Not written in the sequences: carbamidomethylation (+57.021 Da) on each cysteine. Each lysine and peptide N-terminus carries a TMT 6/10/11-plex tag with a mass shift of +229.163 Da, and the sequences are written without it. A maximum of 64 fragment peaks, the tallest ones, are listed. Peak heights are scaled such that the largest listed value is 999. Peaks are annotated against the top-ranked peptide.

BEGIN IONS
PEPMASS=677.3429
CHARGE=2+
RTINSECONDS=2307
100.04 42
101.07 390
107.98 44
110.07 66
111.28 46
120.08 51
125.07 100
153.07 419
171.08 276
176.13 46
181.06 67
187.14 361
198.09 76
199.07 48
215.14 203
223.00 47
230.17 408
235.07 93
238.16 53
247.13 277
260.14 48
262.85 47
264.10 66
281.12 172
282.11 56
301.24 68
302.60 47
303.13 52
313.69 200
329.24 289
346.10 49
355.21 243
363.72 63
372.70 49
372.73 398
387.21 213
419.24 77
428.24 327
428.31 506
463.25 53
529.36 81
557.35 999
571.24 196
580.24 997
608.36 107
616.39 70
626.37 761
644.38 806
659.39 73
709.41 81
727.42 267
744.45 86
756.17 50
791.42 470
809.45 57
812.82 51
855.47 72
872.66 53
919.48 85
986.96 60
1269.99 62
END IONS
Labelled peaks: 101.07 imm(Q), 230.17 intact tag, 247.13 y(2), 301.24 a(1), 329.24 b(1), 428.31 b(2), 529.36 a(3), 557.35 b(3), 616.39 a(4), 626.37 b(4)-H2O, 644.38 b(4), 727.42 b(5)-CH4SO, 791.42 b(5), 855.47 b(6)-CH4SO, 919.48 b(6)
Best candidate: VVESM[Oxidation]QSTLD
Conf.: 0.99
Other contenders: none
PTMs: oxidation on M5
Calculated mass: 1352.6696 Da
Precursor neutral mass: 1352.671 Da

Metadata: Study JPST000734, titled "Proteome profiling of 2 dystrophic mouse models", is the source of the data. The biological source of the sample is Mus musculus. Conditions of this sample: strain: C57BL/6 background; material: tibialis anterior muscle; health: mixed: healthy and Duchenne muscular dystrophy models; multiplexed genotypes: wild type, mdx, mdx52 (3 mice each); fraction: IEF fraction 04. Protein digestion was performed with trypsin. Run on Q Exactive, fragmented with HCD.